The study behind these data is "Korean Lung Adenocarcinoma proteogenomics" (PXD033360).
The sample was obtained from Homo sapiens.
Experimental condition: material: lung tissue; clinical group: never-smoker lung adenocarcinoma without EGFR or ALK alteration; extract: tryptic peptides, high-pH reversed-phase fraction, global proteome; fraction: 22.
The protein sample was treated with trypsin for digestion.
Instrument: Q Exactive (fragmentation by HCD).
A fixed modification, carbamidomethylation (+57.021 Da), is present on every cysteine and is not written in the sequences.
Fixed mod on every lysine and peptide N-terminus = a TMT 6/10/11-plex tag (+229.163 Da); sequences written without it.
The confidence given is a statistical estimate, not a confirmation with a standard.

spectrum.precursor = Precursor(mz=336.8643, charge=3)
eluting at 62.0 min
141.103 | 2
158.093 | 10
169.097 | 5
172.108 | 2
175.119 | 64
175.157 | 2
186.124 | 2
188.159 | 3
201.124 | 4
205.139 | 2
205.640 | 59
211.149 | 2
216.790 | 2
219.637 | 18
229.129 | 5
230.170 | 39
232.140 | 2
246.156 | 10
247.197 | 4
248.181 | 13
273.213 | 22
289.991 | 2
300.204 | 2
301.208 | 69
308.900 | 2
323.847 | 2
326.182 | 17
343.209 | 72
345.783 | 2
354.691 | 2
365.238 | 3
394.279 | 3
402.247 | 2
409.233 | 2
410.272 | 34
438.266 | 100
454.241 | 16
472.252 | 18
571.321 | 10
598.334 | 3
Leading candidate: AHVEPAR, 0.99
Formula: C41[13C]4H74N13[15N]O12
Calculated mass: 1007.5715 Da
Error: -0.4 ppm
Explained intensity: 81%
Bonds covered: 6 of 6
Protein's organism: Homo sapiens
Precursor neutral mass: 1007.571 Da
Termini: one end was not made by the enzyme
Order not shown by the fragments: none
Peak identities: int(PA-CO) = 141.103, y1-NH3 = 158.093, int(PA) = 169.097, y3++ = 172.108, y1 = 175.119, b2++ = 219.637, y2-NH3 = 229.129, whole tag = 230.170, y2 = 246.156, a1 = 273.213, b1 = 301.208, y3-NH3 = 326.182, y3 = 343.209, y6++ = 354.691, a2 = 410.272, b2 = 438.266, y4-H2O = 454.241, y4 = 472.252, y5 = 571.321